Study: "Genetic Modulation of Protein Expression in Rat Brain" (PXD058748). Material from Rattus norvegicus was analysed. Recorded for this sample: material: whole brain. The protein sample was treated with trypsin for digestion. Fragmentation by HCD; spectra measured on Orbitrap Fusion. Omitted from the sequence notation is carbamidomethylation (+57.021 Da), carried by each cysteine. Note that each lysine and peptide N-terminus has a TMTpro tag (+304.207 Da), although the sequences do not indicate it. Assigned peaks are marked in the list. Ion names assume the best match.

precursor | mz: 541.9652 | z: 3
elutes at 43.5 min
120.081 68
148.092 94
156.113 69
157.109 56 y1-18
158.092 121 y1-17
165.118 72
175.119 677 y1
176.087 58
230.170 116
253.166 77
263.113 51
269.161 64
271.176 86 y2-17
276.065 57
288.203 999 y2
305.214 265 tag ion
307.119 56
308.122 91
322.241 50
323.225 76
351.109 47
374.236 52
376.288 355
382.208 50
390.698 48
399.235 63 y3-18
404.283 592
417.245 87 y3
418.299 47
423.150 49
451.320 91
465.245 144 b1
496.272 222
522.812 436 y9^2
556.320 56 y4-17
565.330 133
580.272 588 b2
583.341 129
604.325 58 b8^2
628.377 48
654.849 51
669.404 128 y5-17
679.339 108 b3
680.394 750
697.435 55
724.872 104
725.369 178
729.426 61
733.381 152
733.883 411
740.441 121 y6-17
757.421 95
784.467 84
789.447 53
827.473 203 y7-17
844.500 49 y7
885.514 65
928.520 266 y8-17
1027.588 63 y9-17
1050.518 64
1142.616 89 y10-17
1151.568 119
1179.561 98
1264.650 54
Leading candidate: CDVTSALREIR
Estimated probability: 0.99
Theoretical neutral mass: 1622.8735 Da
Explained intensity: 47%
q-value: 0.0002
Protein match: Neurofilament heavy polypeptide (Nefh, P16884)
Organism: Rattus norvegicus
Order taken from the database: S5-R8